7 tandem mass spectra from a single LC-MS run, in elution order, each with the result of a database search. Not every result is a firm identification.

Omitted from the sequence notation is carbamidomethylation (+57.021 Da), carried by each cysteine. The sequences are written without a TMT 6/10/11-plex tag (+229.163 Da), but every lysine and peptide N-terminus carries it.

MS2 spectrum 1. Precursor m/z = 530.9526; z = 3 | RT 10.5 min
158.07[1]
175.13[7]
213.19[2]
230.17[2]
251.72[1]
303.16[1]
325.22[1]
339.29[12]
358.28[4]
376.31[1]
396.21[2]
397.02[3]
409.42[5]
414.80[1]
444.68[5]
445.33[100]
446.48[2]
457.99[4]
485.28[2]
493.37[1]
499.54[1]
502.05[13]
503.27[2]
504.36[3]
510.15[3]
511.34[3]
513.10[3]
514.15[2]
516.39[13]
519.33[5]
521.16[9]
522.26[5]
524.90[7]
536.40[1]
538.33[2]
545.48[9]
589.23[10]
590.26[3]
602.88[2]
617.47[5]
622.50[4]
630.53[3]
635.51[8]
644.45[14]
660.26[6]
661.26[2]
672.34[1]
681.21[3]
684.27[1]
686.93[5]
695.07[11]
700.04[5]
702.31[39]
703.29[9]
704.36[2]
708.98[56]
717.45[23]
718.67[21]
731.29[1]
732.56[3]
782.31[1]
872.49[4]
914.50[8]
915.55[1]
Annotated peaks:
m/z 175.13: y1+ +R
m/z 589.23: y5+
m/z 702.31: y6+ +I
m/z 409.42: y7++ +D
m/z 914.50: y8+ +P
m/z 617.47: y10++ +YR
m/z 358.28: b1+ +Q
m/z 521.16: b2+ +Y
m/z 339.29: b3++ +R
m/z 445.33: b5++ +PD
m/z 545.48: b7++ +IS
m/z 644.45: b9++ +PT
m/z 708.98: b10++ +E
m/z 660.26: b3-NH3+
m/z 502.05: y4+ or b6++
m/z 590.26: y5+ 13C
m/z 661.26: b3-NH3+ 13C
m/z 703.29: y6+ 13C
m/z 915.55: y8+ 13C
Rank 1: QYRPDISPTER
Chance of being right: 0.99

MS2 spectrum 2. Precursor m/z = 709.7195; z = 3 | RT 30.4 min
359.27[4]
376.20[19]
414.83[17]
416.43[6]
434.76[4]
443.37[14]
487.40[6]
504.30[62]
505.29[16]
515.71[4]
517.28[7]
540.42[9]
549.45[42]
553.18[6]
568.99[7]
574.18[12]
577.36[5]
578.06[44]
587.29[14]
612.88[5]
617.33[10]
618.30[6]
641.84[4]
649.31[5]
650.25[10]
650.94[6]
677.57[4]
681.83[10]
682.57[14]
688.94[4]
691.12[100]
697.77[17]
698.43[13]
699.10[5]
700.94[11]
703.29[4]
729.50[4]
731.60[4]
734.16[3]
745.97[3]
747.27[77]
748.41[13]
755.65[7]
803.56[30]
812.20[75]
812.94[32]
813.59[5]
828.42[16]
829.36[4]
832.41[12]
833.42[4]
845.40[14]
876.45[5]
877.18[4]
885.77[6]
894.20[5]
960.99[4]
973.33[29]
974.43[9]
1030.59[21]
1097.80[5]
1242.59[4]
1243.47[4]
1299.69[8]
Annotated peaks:
m/z 376.20: y1+ +K
m/z 504.30: y2+ +Q
m/z 617.33: y3+ +I
m/z 828.42: y5+ +PN
m/z 414.83: y5++
m/z 443.37: y6++ +G
m/z 549.45: y8++ +PN(deam)
m/z 578.06: y9++ +G
m/z 691.12: y11++ +PE
m/z 517.28: b3+ +SSI
m/z 618.30: b4+ +T
m/z 747.27: b5+ +E
m/z 973.33: b7+ +PE
m/z 1030.59: b8+ +G
m/z 515.71: b8++
m/z 1242.59: b10+ +PN(deam)
m/z 1299.69: b11+ +G
m/z 650.25: b11++
m/z 812.20: b14++ +PNI
m/z 876.45: b15++ +Q
m/z 359.27: y1-NH3+
m/z 681.83: y11-H2O++
m/z 612.88: b10-H2O++
m/z 803.56: b14-H2O++
m/z 505.29: y2+ 13C
m/z 748.41: b5+ 13C
m/z 829.36: y5+ 13C
m/z 974.43: b7+ 13C
Rank 1: SSITEPEGPN(deam)GPNIQK
Chance of being right: 0.98

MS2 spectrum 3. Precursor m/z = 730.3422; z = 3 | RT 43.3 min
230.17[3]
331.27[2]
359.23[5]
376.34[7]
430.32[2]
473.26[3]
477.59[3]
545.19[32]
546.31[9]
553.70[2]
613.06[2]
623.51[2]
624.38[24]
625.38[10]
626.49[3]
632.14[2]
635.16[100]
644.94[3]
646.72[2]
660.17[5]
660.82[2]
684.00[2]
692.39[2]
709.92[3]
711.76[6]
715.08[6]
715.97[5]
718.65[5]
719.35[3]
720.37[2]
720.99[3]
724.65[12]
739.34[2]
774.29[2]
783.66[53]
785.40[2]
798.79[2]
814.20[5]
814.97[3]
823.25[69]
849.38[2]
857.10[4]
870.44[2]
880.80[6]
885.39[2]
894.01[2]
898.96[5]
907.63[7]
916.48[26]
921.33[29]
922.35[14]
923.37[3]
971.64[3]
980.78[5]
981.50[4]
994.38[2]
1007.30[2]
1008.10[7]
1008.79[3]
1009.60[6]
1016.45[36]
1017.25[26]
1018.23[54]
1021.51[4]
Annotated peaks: nothing assigned
Rank 1: no peptide assigned

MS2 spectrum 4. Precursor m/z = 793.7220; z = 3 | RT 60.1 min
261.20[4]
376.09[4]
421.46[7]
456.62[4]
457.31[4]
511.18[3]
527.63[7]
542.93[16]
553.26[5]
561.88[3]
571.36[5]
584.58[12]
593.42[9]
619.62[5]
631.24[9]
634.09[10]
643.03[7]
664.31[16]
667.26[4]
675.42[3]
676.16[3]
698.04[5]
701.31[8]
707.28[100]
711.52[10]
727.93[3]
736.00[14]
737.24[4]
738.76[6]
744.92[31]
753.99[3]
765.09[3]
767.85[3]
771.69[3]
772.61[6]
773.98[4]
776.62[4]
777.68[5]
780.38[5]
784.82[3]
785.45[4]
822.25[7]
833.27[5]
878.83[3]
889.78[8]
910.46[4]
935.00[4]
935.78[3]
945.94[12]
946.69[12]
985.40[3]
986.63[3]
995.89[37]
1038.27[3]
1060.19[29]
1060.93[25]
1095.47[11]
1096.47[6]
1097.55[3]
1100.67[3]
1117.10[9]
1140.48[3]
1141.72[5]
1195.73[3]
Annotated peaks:
m/z 261.20: y2+ +LE
m/z 511.18: y4+ +VE(na)
m/z 1095.47: y10+
m/z 553.26: b3+ +SVH
m/z 542.93: b8++
m/z 593.42: b9++ +T
m/z 643.03: b10++ +V
m/z 736.00: b12++ +GE
m/z 935.00: b16++
m/z 1060.19: b18++ +VE(na)
m/z 634.09: b10-H2O++
m/z 1096.47: y10+ 13C
Rank 1: SVHCQAGDTVGEGDLLVELE with a sodium ion in place of a proton (+21.982 Da); the site is not settled
Chance of being right: 0.90

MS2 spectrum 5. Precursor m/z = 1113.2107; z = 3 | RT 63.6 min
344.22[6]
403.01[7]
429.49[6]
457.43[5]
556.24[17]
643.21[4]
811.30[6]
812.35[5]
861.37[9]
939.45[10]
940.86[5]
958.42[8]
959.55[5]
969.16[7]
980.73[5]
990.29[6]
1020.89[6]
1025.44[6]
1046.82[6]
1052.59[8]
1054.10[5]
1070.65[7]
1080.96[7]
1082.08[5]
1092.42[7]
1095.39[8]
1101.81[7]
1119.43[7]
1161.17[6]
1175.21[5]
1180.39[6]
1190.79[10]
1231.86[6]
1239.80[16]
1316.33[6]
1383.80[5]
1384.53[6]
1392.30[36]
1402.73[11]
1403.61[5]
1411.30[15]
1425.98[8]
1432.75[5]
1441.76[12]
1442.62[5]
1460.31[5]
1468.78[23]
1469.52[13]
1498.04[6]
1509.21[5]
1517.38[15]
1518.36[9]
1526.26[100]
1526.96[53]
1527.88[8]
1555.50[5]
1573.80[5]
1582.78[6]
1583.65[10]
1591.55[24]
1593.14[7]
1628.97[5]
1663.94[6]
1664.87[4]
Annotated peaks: nothing assigned
Rank 1: no peptide assigned

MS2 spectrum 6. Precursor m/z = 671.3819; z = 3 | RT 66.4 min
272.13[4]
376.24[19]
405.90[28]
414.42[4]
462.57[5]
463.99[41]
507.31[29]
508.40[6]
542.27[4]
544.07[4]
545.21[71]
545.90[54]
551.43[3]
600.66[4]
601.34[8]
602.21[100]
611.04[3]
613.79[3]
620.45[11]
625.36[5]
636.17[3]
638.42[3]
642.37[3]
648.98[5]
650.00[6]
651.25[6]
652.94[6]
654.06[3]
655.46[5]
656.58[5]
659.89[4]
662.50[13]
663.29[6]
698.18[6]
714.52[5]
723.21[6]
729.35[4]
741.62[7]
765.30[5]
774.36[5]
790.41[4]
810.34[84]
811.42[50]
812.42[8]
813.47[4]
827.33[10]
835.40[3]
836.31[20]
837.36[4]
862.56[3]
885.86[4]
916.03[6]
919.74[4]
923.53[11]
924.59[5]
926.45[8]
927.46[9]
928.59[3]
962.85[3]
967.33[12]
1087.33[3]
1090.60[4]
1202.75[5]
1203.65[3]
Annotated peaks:
m/z 810.34: y7+
m/z 405.90: y7++
m/z 923.53: y8+ +I
m/z 650.00: y11++ +LVY
m/z 827.33: b5+
m/z 926.45: b6+ +V
m/z 463.99: b6++
m/z 545.21: b7++ +Y
m/z 1202.75: b8+ +I
m/z 602.21: b8++
m/z 811.42: y7+ 13C
m/z 924.59: y8+ 13C
m/z 1203.65: b8+ 13C
Rank 1: CQPVLVYIPPQAELR
Chance of being right: 0.65

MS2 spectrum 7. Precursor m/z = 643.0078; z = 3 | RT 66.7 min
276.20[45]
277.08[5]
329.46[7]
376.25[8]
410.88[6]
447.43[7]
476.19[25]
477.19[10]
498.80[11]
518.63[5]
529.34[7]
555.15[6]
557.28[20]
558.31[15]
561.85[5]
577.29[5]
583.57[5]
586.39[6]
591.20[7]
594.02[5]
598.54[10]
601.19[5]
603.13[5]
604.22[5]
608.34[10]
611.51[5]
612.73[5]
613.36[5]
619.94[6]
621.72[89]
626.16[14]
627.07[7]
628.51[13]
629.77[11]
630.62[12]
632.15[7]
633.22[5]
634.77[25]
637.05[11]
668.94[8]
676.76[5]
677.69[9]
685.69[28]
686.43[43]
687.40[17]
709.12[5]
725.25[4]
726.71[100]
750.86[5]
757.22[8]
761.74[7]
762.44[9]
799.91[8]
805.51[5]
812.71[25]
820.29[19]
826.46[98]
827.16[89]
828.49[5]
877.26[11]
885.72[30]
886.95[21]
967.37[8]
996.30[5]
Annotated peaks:
m/z 276.20: y2+ +TR
m/z 476.19: y4+ +AE
m/z 613.36: y5+ +D(na)
m/z 621.72: y11++
m/z 685.69: y12++ +E
m/z 799.91: y14++ +VE
m/z 329.46: b1+ +V
m/z 557.28: b3+ +VE
m/z 686.43: b4+ +E
m/z 726.71: b11++
m/z 826.46: b13++ +AE
m/z 877.26: b14++ +T
m/z 529.34: a3+
m/z 637.05: precursor-H2O+++
m/z 477.19: y4+ 13C
m/z 687.40: b4+ 13C
Rank 1: VVEEAPSIFLDAETR with a sodium ion in place of a proton (+21.982 Da) (unlocalised)
Chance of being right: 0.90

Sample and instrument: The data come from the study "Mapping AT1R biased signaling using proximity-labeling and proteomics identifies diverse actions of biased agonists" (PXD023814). Organism: Homo sapiens. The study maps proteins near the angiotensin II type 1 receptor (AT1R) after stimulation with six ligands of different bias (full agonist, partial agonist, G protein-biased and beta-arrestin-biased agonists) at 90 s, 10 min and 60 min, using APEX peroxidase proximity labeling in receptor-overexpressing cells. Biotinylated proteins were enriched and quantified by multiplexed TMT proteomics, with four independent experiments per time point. Sample conditions: material: cells (streptavidin-enriched proximity-labeled proteins); genotype: doxycycline-inducible AT1R-APEX overexpression; extract: biotin-streptavidin enrichment; method: TMT multiplexed labeling, Orbitrap. Enzymatic digestion was performed using trypsin. Fragmentation technique: CID. Fragment masses are of low resolution, good to about 0.5 m/z.